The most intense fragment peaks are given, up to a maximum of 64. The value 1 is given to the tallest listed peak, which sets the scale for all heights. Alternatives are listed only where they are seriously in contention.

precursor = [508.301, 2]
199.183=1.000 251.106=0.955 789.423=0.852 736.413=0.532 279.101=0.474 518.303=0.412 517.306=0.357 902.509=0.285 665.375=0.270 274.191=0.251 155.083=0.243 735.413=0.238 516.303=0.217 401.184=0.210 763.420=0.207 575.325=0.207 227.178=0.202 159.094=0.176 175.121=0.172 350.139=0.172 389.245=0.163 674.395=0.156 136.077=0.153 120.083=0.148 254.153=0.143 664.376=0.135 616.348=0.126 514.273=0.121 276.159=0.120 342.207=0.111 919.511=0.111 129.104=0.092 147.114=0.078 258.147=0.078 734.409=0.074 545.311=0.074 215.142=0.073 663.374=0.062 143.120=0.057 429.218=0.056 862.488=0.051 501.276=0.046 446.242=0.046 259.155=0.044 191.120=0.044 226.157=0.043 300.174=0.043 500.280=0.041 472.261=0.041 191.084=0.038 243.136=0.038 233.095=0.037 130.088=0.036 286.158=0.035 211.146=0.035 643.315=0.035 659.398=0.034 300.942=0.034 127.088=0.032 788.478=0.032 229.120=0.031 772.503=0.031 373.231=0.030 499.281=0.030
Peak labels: 199.183 is a2, 789.423 is y6, 902.509 is y7, 401.184 is internal DVW, 575.325 is y4, 227.178 is b2, 159.094 is Imm-W, 389.245 is y3, 674.395 is y5, 514.273 is internal LDVW, 276.159 is y2, 342.207 is b3, 129.104 is y1-H2O, 147.114 is y1, 258.147 is y2-H2O, 429.218 is internal WLE, 130.088 is y1-NH3
Best hit: LLDVWLEK, probability 99%
Mods: none
Chemical formula: C49H78N10O13
Calculated monoisotopic mass: 1014.5750 Da
Share of listed intensity explained: 38%
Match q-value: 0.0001
Measured neutral mass: 1014.587 Da
Residues the ladder does not order: none
Probable second peptide in the scan: DYAFPLMR (2+), giving 175.121 is y1, 279.101 is b2, 350.139 is b3, 516.303 is y4, 663.374 is y5, 734.409 is y6

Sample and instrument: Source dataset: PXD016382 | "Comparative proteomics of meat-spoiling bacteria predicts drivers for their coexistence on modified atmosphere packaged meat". Recorded for this sample: material: bacterial cells; medium: meat simulation medium; time: exponential growth phase. The protease used was trypsin. How were the spectra acquired? On Q Exactive HF-X, using HCD.